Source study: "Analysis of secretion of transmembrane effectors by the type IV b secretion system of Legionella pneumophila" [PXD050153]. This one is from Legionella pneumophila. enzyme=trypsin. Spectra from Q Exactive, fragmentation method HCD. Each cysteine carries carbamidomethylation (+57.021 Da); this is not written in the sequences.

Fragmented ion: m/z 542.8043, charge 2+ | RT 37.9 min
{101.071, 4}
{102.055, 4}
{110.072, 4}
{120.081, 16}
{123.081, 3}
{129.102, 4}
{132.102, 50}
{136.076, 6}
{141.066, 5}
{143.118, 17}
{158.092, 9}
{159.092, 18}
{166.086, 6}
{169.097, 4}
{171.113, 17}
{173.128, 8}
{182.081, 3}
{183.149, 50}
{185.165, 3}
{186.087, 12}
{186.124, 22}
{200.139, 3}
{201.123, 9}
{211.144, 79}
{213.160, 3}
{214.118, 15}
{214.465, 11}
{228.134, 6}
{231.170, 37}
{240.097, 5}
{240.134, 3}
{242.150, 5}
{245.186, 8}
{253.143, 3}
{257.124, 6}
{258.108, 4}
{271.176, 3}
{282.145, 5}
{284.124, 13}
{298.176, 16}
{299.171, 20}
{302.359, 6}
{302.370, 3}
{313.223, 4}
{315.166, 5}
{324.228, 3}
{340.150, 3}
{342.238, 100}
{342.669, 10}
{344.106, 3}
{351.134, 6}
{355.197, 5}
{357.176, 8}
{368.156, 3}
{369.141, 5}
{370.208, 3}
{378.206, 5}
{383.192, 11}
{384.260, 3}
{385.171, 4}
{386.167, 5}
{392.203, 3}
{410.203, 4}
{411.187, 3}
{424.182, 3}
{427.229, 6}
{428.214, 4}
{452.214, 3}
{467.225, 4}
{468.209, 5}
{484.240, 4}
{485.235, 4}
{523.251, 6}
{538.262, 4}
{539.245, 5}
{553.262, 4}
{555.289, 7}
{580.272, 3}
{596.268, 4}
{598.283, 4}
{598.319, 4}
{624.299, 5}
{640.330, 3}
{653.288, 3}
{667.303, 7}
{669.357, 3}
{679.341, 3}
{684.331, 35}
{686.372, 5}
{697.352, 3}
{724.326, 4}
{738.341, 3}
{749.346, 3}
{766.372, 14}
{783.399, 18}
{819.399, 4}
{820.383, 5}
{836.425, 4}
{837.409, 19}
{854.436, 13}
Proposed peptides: {"NALQQEVAVL": "very high"}
PTMs: none; Molecular formula: C47H81N13O16; Error: +1.5 ppm; Explained intensity: 32%; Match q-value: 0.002; Neutral mass: 1083.594 Da; Specificity: one end was not made by the enzyme; Order not shown by the fragments: N1-A2
Fragment annotation:
y1 132.102
y2 231.170
b2 186.087
b3 299.171
b4 427.229
b5 555.289
b6 684.331
b7 783.399
b8 854.436
y2-H2O 213.160
b3-NH3 282.145
b4-NH3 410.203
b5-NH3 538.262
b6-NH3 667.303
b7-NH3 766.372
b8-H2O 836.425
b8-NH3 837.409
a2 158.092
a3 271.176
QEV internal 357.176
QQE-H2O internal 368.156
LQQ internal 370.208
QQE internal 386.167
QEVA internal 428.214
QQEV internal 485.235
imm. Q 101.071
imm. E 102.055